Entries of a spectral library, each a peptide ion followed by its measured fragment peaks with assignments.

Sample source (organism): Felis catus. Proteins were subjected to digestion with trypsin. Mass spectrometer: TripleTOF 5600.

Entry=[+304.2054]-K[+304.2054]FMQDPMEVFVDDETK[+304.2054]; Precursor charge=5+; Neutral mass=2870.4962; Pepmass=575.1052
idx,m/e,rel. int.,annotation
1,101.061,7.4,
2,102.055,7.5,imm E
3,103.055,4.6,
4,104.052,7.9,imm M
5,110.071,6.6,
6,129.103,4.6,
7,130.065,4.3,
8,130.085,3.8,
9,131.070,5.6,
10,133.085,96.9,
11,136.076,6.2,
12,139.087,5.4,
13,141.092,9.2,
14,143.096,6.6,
15,143.107,13.3,
16,145.084,13.7,
17,145.099,13.0,
18,145.107,4.3,
19,145.112,4.7,
20,147.109,9.1,
21,149.113,5.6,
22,153.105,12.3,
23,159.105,3.7,
24,163.113,5.4,
25,175.097,4.9,
26,175.120,4.0,
27,177.112,22.4,
28,183.112,4.8,
29,185.052,5.2,
30,196.057,4.6,
31,201.105,9.0,
32,201.120,7.0,
33,201.129,4.6,
34,201.182,55.6,
35,203.183,17.0,
36,205.190,17.5,
37,213.088,4.0,
38,219.149,26.2,
39,219.195,28.3,
40,221.137,5.1,
41,221.196,10.7,
42,223.201,10.7,
43,227.067,5.7,
44,229.099,7.4,
45,229.120,8.7,
46,244.095,4.0,
47,247.142,13.9,
48,261.086,5.9,
49,288.202,5.7,
50,304.224,4.2,
51,305.209,17.2,
52,323.219,6.2,
53,358.132,4.7,
54,358.148,15.2,
55,360.151,3.9,
56,362.171,3.7,int(FVD)
57,418.297,4.6,
58,433.293,4.5,
59,443.282,4.3,
60,451.297,8.9,
61,451.317,65.3,y1
62,452.334,7.9,
63,457.206,4.9,
64,494.309,4.0,
65,519.326,4.9,
66,552.362,4.3,
67,552.364,30.4,y2
68,572.355,4.1,b4^2+
69,629.354,4.0,
70,663.391,4.4,y3-H2O
71,663.417,4.7,
72,681.419,4.4,y3
73,737.501,6.0,
74,737.507,31.9,b1
75,778.420,4.1,y4-H2O
76,796.425,6.3,y4
77,809.440,3.8,
78,856.586,7.2,a2
79,884.577,20.2,b2
80,893.441,5.7,y5-H2O
81,911.425,5.1,
82,911.456,7.0,y5
83,954.485,7.6,
84,954.511,8.1,
85,1015.611,6.6,b3
86,1015.643,4.4,
87,1015.670,4.7,
88,1032.646,6.0,
89,1143.673,9.6,b4
90,1241.676,3.8,b5-NH3
91,1257.710,4.4,
92,1258.703,100.0,b5
93,1258.727,5.6,
94,1267.806,4.3,
95,1355.764,10.3,b6
96,1486.766,7.9,
97,1486.818,5.8,b7
98,1588.880,5.1,
99,1615.839,24.5,b8
100,1715.922,4.9,
Conf.: near certain, 99%

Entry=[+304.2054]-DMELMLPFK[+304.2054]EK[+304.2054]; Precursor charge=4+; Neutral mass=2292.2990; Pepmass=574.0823
idx,m/e,rel. int.,annotation
1,104.054,19.6,imm M
2,110.071,46.4,
3,129.102,13.6,
4,130.067,18.3,
5,136.075,39.0,
6,139.086,20.4,
7,141.093,18.3,
8,143.100,41.2,
9,143.121,10.2,
10,145.102,36.0,
11,147.110,22.6,
12,149.116,15.7,
13,153.108,26.7,
14,157.098,13.1,
15,159.092,59.7,
16,159.106,14.0,
17,161.109,12.3,
18,163.110,11.8,
19,175.118,24.2,
20,199.108,28.5,
21,201.121,13.9,
22,201.182,70.8,
23,203.181,37.2,
24,205.190,37.8,
25,209.101,10.2,
26,217.133,20.7,
27,219.193,52.6,
28,221.129,14.6,
29,221.193,36.9,
30,223.200,29.5,
31,227.099,23.3,
32,286.143,10.1,
33,303.152,9.7,
34,305.209,50.1,
35,323.220,30.1,
36,376.251,13.5,
37,391.203,11.3,
38,408.244,16.8,
39,413.180,9.7,
40,418.294,37.7,
41,420.220,28.8,
42,420.237,55.9,b1
43,421.229,9.8,
44,434.247,16.4,
45,436.230,18.1,
46,440.276,20.3,
47,442.277,14.8,
48,451.301,47.3,
49,451.320,67.2,y1
50,456.273,14.0,
51,461.298,10.1,
52,484.266,10.1,
53,491.270,21.1,
54,515.315,10.6,
55,548.309,13.0,
56,551.261,17.0,
57,551.283,16.2,b2
58,554.340,9.7,
59,562.338,14.3,
60,567.247,12.2,
61,580.368,16.1,y2
62,598.359,10.1,
63,598.388,23.8,
64,598.414,13.5,
65,607.369,10.6,
66,608.348,9.7,
67,617.322,9.7,
68,648.381,11.3,
69,652.299,10.1,
70,652.326,11.0,a3
71,680.299,67.8,
72,680.323,100.0,b3
73,680.346,32.6,
74,696.383,9.8,
75,704.349,18.6,
76,711.456,17.0,
77,722.361,18.7,
78,761.902,10.1,
79,764.481,11.0,
80,765.419,10.5,
81,793.365,16.1,
82,793.398,76.8,b4
83,793.428,18.7,
84,793.464,11.8,
85,896.444,13.0,
86,911.545,13.1,
87,924.418,11.4,
88,924.441,25.9,b5
89,924.466,18.2,
90,952.571,16.1,
91,952.600,14.0,
92,979.576,10.9,
93,1012.660,9.7,y3
94,1121.630,11.8,
95,1146.724,10.5,
96,1159.686,9.3,
97,1256.780,54.7,y5
98,1289.704,11.3,
99,1305.722,11.0,
100,1473.854,11.8,
Conf.: near certain, 99%

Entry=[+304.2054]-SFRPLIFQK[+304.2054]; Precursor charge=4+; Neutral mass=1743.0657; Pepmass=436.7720
idx,m/e,rel. int.,annotation
1,101.072,10.6,imm Q
2,103.053,11.8,
3,104.055,6.6,
4,110.071,26.5,
5,112.087,8.6,imm R-NH3
6,129.100,8.6,
7,130.063,11.7,
8,130.086,10.6,
9,132.079,6.6,
10,134.993,8.1,
11,136.076,30.6,
12,139.088,14.3,
13,141.093,25.6,
14,143.104,35.1,
15,143.116,7.7,
16,145.101,12.2,
17,145.112,17.2,
18,147.109,19.0,
19,149.118,10.2,
20,157.098,11.7,
21,158.091,7.1,
22,159.091,43.9,
23,161.106,7.6,
24,162.094,8.8,
25,163.112,13.2,
26,165.102,12.7,
27,175.120,25.9,
28,183.151,13.8,
29,188.150,10.6,
30,190.155,6.7,
31,199.113,7.1,
32,201.184,84.1,
33,203.185,43.3,
34,205.189,46.4,
35,211.146,17.8,
36,215.126,8.1,
37,219.194,37.7,
38,221.192,17.3,
39,223.202,18.9,
40,233.158,7.1,
41,235.115,7.1,
42,287.144,10.1,
43,304.173,6.6,
44,305.207,27.6,
45,305.212,49.4,intact tag
46,305.221,16.4,
47,323.220,14.7,
48,359.181,7.6,
49,362.233,19.5,
50,374.229,14.7,
51,392.242,17.8,b1
52,396.734,11.1,b4^2+
53,397.251,7.1,
54,404.275,21.7,
55,419.245,7.1,
56,420.241,6.7,
57,424.207,6.8,
58,426.770,8.1,
59,434.258,6.6,
60,450.318,6.6,
61,451.313,100.0,y1
62,451.338,19.8,
63,532.332,7.6,
64,539.310,8.0,b2
65,548.306,14.7,
66,556.341,9.7,
67,561.352,6.6,
68,561.362,8.6,y2-H2O
69,562.326,7.3,
70,562.350,41.9,y2-NH3
71,573.349,8.6,
72,574.362,7.6,
73,579.375,13.8,y2
74,601.343,8.6,
75,635.303,14.3,
76,668.437,12.6,
77,678.389,26.6,b3-NH3
78,686.422,8.6,
79,686.449,17.2,
80,691.419,8.1,
81,695.411,21.7,b3
82,714.429,7.6,
83,733.452,10.1,
84,735.459,6.8,
85,775.424,9.1,b4-NH3
86,792.482,7.6,
87,846.518,7.1,
88,877.555,82.0,a5
89,877.565,9.1,
90,878.543,8.6,
91,878.590,9.6,
92,905.518,17.7,
93,905.547,89.1,b5
94,905.566,10.6,
95,905.612,6.7,
96,990.635,63.5,a6
97,990.649,10.6,
98,1018.636,48.4,b6
99,1137.709,12.2,a7
100,1165.693,12.1,b7
Conf.: near certain, 99%

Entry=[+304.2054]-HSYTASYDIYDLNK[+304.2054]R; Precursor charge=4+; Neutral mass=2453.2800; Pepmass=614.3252
idx,m/e,rel. int.,annotation
1,110.073,51.4,imm H
2,127.087,10.3,
3,129.102,11.1,
4,130.065,8.1,
5,136.076,100.0,imm Y
6,139.086,16.2,
7,141.093,18.4,
8,143.102,20.6,
9,143.112,17.4,
10,145.099,29.1,
11,145.114,10.6,
12,147.111,29.1,
13,149.118,15.0,
14,153.107,13.9,
15,157.097,7.8,
16,160.089,13.4,
17,161.111,13.4,
18,163.097,8.4,
19,163.110,11.2,
20,169.133,11.6,
21,175.119,20.7,y1
22,201.127,15.9,
23,201.184,68.2,
24,203.183,36.9,
25,205.189,30.4,
26,219.194,35.9,
27,221.191,26.2,
28,223.109,35.1,
29,223.196,9.1,
30,223.206,13.0,
31,229.120,8.9,
32,251.103,12.2,
33,251.159,10.7,
34,258.134,8.2,
35,259.097,8.3,
36,305.210,38.9,intact tag
37,317.189,13.9,
38,323.187,14.6,
39,323.221,13.9,
40,334.141,12.7,
41,362.231,14.7,
42,366.127,14.9,int(SYD)
43,377.186,8.9,
44,388.200,18.9,b4-H2O^2+
45,414.273,12.2,a1
46,417.773,10.0,y4^2+
47,418.298,11.1,
48,420.246,8.5,
49,433.255,7.7,
50,440.281,10.3,
51,442.257,22.2,
52,442.276,16.1,b1
53,451.223,7.2,
54,451.298,11.7,
55,451.324,36.3,
56,461.301,7.9,
57,483.295,7.7,
58,499.297,7.8,
59,508.343,9.1,
60,511.268,11.7,
61,511.292,20.0,b2-H2O
62,516.287,7.5,
63,529.300,16.6,
64,529.304,21.1,b2
65,530.356,10.0,
66,548.367,20.7,
67,561.377,7.8,
68,565.343,7.5,
69,580.354,16.6,
70,588.357,9.6,
71,612.302,7.3,
72,626.279,11.6,
73,645.360,10.1,
74,664.362,11.1,a3
75,681.361,7.7,
76,700.421,8.3,
77,721.466,7.3,y3
78,757.391,7.7,
79,782.388,14.8,
80,793.422,8.3,b4
81,795.922,13.0,y10^2+
82,796.446,11.6,
83,808.423,8.8,
84,834.508,10.3,
85,834.560,7.9,y4
86,880.473,14.0,
87,881.976,8.3,y12^2+
88,914.438,9.6,
89,932.562,8.6,y5-NH3
90,933.466,11.4,b6-H2O
91,949.562,9.0,y5
92,951.479,7.5,b6
93,1112.587,11.6,
94,1203.727,8.3,
95,1225.716,17.7,y7
96,1286.634,12.3,
97,1339.754,8.5,
98,1340.749,10.2,y8
99,1369.770,7.7,
100,1842.064,13.3,
Conf.: near certain, 99%